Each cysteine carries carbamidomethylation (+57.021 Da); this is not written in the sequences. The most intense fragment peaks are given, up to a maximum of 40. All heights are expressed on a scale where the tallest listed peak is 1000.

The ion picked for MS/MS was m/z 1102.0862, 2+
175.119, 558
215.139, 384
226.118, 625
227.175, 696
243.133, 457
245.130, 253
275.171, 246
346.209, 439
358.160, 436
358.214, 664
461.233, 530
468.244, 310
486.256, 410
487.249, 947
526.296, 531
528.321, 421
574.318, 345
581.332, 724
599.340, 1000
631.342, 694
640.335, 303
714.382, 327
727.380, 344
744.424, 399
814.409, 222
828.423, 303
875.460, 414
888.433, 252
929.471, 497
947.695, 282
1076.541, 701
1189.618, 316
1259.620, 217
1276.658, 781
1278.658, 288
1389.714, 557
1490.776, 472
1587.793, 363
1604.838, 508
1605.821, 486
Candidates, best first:
#1 IEDKLNTLSLFTTSNHIEK: 0.99
Modifications: none | Theoretical neutral mass: 2202.1532 Da | Cleavages seen: 14 of 18 | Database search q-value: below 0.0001 | Neutral mass: 2202.158 Da
Peak labels: 215.139 (a_2); 243.133 (b_2); 358.160 (b_3); 468.244 (b_4-H2O); 486.256 (b_4); 526.296 (y_4); 581.332 (b_5-H2O); 599.340 (b_5); 640.335 (y_5); 727.380 (y_6); 828.423 (y_7); 929.471 (y_8); 1076.541 (y_9); 1189.618 (y_10); 1259.620 (y_11-NH3); 1276.658 (y_11); 1389.714 (y_12); 1490.776 (y_13); 1587.793 (y_14-NH3); 1604.838 (y_14)

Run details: Organism of origin: Schistosoma mansoni. Experimental condition: material: male head; time: adult, 45 days after mouse infection; sex: male. Proteins were digested with trypsin.